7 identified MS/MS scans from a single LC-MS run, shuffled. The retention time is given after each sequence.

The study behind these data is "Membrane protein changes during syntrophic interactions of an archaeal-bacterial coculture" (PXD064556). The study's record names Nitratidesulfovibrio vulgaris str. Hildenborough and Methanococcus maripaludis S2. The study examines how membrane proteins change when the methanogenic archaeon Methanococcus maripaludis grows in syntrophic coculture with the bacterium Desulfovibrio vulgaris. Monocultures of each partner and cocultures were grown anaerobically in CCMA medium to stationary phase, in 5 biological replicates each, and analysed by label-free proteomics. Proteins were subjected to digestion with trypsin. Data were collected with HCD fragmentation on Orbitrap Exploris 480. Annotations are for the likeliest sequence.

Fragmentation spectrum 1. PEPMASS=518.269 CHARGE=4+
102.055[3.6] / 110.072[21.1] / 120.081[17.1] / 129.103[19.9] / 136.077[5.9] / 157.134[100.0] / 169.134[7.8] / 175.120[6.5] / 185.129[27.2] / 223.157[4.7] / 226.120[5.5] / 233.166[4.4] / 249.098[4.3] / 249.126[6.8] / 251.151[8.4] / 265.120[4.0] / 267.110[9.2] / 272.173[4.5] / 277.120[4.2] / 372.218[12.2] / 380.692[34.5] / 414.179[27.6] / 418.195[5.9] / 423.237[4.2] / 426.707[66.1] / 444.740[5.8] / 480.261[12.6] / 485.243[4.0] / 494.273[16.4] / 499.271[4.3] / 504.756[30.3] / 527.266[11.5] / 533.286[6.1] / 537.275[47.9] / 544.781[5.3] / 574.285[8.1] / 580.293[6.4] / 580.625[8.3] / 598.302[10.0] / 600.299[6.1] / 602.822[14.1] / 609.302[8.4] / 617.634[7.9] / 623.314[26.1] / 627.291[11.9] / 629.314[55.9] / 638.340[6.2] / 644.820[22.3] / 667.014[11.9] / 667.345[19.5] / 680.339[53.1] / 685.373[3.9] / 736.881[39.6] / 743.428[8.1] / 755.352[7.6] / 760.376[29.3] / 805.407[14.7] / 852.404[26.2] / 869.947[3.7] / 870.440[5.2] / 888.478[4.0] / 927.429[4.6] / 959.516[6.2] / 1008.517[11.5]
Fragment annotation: a2 = 157.134, y16^3+ = 629.314, y12^2+ = 680.339, y14^3+ = 537.275, y13^2+ = 736.881, y6^2+ = 380.692, y6 = 760.376, internal-FEH = 414.179, b2 = 185.129, y5 = 623.314, y11^2+ = 644.820, Imm-H = 110.072, y17^3+ isotope = 667.345, Imm-F = 120.081, y4 = 494.273, y14^2+ = 805.407, y8^2+ = 480.261, y17^3+ = 667.014, internal-LFEH = 527.266, b5 = 598.302, internal-EH = 267.110, internal-HL = 251.151, y10^2+ = 609.302, y15^3+ isotope = 580.625, internal-TF = 249.126, y1 = 175.120, y15^3+ = 580.293, y8 = 959.516, y10-H2O^2+ = 600.299, y7^2+ = 444.740, y9^2+ = 544.781, internal-HL-CO = 223.157, internal-EH-H2O = 249.098, internal-FE = 277.120, y3 = 423.237, y7 = 888.478, Imm-E = 102.055
Proposed sequence: ALFEHLAAEEAKHEATFR, 99%
Retention time: 25.7 min

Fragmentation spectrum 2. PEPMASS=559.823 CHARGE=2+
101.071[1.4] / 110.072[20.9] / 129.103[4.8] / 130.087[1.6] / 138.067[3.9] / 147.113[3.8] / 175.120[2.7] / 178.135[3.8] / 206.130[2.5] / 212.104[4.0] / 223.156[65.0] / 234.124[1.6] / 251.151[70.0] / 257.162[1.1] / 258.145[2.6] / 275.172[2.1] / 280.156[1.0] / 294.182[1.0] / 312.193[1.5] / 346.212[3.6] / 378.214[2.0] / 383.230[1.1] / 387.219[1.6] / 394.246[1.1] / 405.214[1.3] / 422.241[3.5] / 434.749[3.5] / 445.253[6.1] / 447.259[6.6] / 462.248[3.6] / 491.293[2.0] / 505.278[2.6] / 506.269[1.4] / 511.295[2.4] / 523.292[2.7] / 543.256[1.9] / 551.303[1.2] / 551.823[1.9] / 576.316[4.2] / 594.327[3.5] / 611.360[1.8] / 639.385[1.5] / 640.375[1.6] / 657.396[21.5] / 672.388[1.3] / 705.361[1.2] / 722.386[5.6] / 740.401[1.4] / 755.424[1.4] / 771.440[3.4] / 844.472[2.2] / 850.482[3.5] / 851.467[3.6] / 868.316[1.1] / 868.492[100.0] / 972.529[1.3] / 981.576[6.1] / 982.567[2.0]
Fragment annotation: y8 = 868.492, b2 = 251.151, a2 = 223.156, y6 = 657.396, Imm-H = 110.072, y4 = 447.259, y9 = 981.576, y1-H2O = 129.103, internal-PN = 212.104, y1 = 147.113, y8-NH3 = 851.467, y3 = 346.212, b4 = 462.248, internal-LPNP = 422.241, internal-PNPLTA = 594.327, y8-H2O = 850.482, y8^2+ = 434.749, y7 = 771.440, internal-PNPLT = 523.292, y2-NH3 = 258.145, b8 = 844.472, y2 = 275.172, b7-H2O^2+ = 378.214, y9^2+ = 491.293, b7^2+ = 387.219, y6-NH3 = 640.375, y1-NH3 = 130.087, internal-PLT = 312.193, y6-H2O = 639.385, b7-H2O = 755.424, Imm-Q = 101.071, b6 = 672.388, b9 = 972.529, prec-NH3^2+ = 551.303, internal-PLTA = 383.230, y2-H2O = 257.162, internal-PLT-H2O = 294.182, b5^2+ = 280.156
Proposed sequence: HLPNPLTAQK, 99%
Retention time: 16.4 min

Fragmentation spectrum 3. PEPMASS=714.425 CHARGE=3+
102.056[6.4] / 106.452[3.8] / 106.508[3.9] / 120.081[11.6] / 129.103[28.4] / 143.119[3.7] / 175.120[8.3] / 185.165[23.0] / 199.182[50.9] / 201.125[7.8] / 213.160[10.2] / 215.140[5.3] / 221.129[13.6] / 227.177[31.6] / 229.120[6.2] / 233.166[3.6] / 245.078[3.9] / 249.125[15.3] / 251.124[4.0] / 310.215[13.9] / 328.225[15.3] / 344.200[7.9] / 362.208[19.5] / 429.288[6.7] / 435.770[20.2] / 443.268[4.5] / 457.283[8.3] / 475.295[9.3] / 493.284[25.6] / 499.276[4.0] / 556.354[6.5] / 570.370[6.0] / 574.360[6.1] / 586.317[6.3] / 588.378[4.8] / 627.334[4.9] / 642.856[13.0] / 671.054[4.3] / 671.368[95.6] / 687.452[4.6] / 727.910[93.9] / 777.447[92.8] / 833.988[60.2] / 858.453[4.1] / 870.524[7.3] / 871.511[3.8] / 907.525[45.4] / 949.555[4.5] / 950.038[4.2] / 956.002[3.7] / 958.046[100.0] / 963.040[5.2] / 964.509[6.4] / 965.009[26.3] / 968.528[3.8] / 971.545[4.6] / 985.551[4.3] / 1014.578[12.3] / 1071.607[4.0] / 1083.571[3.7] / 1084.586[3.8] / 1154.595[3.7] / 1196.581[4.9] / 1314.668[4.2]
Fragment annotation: y17^2+ = 958.046, y12^2+ = 671.368, y13^2+ = 727.910, y14^2+ = 777.447, y15^2+ = 833.988, a2 = 199.182, y16^2+ = 907.525, b2 = 227.177, y8^2+ = 493.284, internal-LV-CO = 185.165, y7^2+ = 435.770, internal-LTF = 362.208, internal-TF = 249.125, b3 = 328.225, b3-H2O = 310.215, internal-TF-CO = 221.129, y11^2+ = 642.856, Imm-F = 120.081, internal-LV = 213.160, b4 = 475.295, y1 = 175.120, b4-H2O = 457.283, internal-LTF-H2O = 344.200, internal-DL-CO = 201.125, y7 = 870.524, y10^2+ = 586.317, internal-DL = 229.120, b5-H2O = 570.370, internal-LT = 215.140, y5-NH3 = 627.334, b5 = 588.378, b6 = 687.452, y8 = 985.551, y4-NH3 = 499.276, y8-NH3 = 968.528, y10-NH3 = 1154.595, y9-NH3 = 1083.571
Proposed sequence: LLTFLVLGLADDLLQANRR, 99%
Retention time: 56.2 min

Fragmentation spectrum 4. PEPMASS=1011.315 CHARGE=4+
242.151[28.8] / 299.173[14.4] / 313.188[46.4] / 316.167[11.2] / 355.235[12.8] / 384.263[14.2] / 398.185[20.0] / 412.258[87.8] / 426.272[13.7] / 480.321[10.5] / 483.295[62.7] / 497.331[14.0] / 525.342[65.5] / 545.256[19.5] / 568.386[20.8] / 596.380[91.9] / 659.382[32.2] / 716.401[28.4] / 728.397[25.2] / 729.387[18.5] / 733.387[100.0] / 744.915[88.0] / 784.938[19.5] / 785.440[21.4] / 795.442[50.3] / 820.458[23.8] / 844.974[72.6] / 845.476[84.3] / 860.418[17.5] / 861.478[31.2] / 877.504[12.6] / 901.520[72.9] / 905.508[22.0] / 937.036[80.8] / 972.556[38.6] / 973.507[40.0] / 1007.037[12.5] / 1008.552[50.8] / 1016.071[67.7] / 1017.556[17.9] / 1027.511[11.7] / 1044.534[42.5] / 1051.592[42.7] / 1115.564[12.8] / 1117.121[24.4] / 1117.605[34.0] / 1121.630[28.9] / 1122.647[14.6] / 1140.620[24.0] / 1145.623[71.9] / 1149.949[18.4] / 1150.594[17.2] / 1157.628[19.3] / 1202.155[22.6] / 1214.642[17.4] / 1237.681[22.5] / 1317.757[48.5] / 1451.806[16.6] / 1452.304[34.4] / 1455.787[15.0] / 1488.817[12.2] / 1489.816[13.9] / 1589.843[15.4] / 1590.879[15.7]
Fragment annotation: y7 = 733.387, b7 = 596.380, y14^2+ = 744.915, b5 = 412.258, y16^2+ isotope = 845.476, y18^2+ = 937.036, y17^2+ = 901.520, y16^2+ = 844.974, y23^2+ = 1145.623, y20^2+ = 1016.071, b6 = 525.342, y9 = 1008.552, y15^2+ = 795.442, y12 = 1317.757, b4 = 313.188, y21^2+ = 1051.592, y19^2+ = 972.556, y29^2+ isotope = 1452.304, y12^2+ = 659.382, y8 = 861.478, y10 = 1121.630, b3 = 242.151, y13^2+ = 716.401, y22^2+ = 1117.121, b11 = 1140.620, y24^2+ = 1202.155, b12 = 1237.681, a7 = 568.386, internal-PWN = 398.185, internal-PWNF = 545.256, y29^2+ = 1451.806, b14 = 1455.787, a5 = 384.263, y14 isotope = 1489.816, internal-IAAV = 355.235, y14 = 1488.817, internal-PFA = 316.167
Proposed sequence: GIAAVIAPWNFPFAIAIGMASAAIVTGNPVIFKPSSISSR, 99%
Retention time: 57.0 min

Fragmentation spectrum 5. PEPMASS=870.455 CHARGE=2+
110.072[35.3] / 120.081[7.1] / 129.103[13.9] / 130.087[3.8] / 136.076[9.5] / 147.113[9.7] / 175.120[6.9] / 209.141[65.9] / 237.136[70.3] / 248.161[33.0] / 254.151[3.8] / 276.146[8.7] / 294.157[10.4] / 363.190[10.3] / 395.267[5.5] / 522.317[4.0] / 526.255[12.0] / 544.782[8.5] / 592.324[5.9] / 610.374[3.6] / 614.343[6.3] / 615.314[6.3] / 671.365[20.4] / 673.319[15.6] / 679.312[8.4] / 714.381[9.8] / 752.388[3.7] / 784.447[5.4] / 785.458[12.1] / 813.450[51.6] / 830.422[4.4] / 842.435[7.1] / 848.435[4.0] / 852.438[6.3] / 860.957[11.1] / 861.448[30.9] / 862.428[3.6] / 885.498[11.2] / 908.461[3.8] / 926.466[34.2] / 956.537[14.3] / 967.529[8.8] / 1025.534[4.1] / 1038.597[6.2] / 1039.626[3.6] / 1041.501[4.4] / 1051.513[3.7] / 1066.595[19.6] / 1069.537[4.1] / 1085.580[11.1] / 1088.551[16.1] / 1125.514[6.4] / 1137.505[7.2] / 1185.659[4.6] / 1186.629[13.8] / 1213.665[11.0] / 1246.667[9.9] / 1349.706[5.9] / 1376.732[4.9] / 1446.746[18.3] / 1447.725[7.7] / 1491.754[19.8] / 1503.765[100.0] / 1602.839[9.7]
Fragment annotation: y14 = 1503.765, b2 = 237.136, a2 = 209.141, Imm-H = 110.072, prec-H2O^2+ = 861.448, y6 = 671.365, y13 = 1446.746, y9 = 956.537, y11 = 1186.629, y8 = 885.498, y10 = 1085.580, b3 = 294.157, y15 = 1602.839, Imm-Y = 136.076, b3-H2O = 276.146, y1 = 175.120, y5 = 614.343, y7 = 784.447, b10 = 1069.537, internal-VGP = 254.151, y14^2+ = 752.388
Proposed sequence: HVGPYTEATIGPVWGR, 99%
Likely interfering peptide: LRSEEVVPGVFYDTK, charge 2, m/z 869.96; its peaks: y1 = 147.113, y2 = 248.161, y3 = 363.190, y4 = 526.255, b5 = 615.314, y5 = 673.319, b6 = 714.381, b7 = 813.450, y8 = 926.466, b9 = 967.529, y9 = 1025.534, b10 = 1066.595, b11 = 1213.665, b12 = 1376.732, b13 = 1491.754
Retention time: 27.5 min

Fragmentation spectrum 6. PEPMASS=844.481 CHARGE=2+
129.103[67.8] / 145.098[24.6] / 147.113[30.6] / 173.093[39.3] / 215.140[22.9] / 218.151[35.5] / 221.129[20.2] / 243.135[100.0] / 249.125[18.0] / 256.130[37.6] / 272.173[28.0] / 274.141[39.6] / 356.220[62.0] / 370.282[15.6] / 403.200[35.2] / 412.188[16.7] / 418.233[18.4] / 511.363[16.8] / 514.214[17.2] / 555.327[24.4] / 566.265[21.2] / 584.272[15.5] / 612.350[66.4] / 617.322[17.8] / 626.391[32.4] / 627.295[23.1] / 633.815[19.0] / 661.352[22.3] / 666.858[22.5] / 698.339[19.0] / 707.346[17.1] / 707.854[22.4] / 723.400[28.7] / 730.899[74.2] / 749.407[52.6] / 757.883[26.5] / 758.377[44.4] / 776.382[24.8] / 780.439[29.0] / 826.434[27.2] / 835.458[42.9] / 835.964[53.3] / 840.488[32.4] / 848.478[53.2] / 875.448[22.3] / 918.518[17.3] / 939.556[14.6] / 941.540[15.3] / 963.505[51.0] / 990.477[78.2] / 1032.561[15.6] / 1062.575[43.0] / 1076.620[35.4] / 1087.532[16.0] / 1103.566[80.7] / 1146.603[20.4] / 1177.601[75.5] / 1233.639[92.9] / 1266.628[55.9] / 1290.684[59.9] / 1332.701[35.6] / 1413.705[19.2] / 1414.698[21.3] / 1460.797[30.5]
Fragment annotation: y11 = 1177.601, y14^2+ = 730.899, y6 = 612.350, y12 = 1290.684, prec-NH3^2+ = 835.964, y8 = 848.478, y7 = 749.407, y9 = 963.505, y10 = 1062.575, b10 = 1076.620, b6 = 626.391, b8 = 840.488, y14 = 1460.797, y15^2+ = 780.439, y2 = 272.173, y5 = 555.327, b5 = 511.363, b9 = 939.556
Proposed sequence: KVGLLDVDVHGPSVPR, 99%
Retention time: 25.0 min

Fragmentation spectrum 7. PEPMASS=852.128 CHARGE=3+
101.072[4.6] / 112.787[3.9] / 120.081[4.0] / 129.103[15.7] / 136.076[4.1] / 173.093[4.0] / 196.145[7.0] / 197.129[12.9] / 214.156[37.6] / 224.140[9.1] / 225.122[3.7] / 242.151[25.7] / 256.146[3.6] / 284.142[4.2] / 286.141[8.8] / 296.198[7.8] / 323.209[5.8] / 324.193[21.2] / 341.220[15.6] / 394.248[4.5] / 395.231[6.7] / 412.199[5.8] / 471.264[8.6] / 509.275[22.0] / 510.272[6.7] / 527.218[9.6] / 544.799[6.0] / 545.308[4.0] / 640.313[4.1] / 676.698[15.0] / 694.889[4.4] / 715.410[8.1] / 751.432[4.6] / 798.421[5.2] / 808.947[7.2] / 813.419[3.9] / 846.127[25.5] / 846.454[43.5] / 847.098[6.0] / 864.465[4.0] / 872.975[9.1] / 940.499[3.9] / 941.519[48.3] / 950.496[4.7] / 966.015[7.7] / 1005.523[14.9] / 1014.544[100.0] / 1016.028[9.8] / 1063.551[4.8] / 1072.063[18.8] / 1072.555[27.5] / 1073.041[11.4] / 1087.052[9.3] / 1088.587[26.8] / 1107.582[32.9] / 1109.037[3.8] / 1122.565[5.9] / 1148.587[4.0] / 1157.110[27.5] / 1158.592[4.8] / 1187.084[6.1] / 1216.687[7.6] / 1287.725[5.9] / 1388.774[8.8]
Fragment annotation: y18^2+ = 1014.544, y9 = 941.519, prec-NH3^3+ = 846.454, a2 = 214.156, y20^2+ = 1107.582, y19^2+ isotope = 1072.555, y21^2+ = 1157.110, y10 = 1088.587, b2 = 242.151, prec-H2O^3+ = 846.127, b5-H2O = 509.275, b3-NH3 = 324.193, y19^2+ = 1072.063, y1-H2O = 129.103, b3 = 341.220, b18^2+ = 1005.523, y16^2+ = 872.975, b2-H2O = 224.140, internal-VAD = 286.141, y13 = 1388.774, y9^2+ = 471.264, y17^2+ = 966.015, y11 = 1216.687, y15^2+ = 808.947, b4-NH3 = 395.231, y10^2+ = 544.799, y12 = 1287.725, b3-H2O = 323.209, internal-PWQ = 412.199, b14-H2O^2+ = 798.421, y19-NH3^2+ = 1063.551, y14^2+ = 751.432, a1 = 101.072, b4-H2O = 394.248, y13^2+ = 694.889, internal-PW = 284.142, internal-PWQDI = 640.313, internal-TA = 173.093, b10-H2O = 1148.587, Imm-F = 120.081, y16-NH3^2+ = 864.465, b2-NH3 = 225.122, internal-PW-CO = 256.146
Proposed sequence: QLVADPWQDITAKFPEGLRGQGK, 99%
Retention time: 35.0 min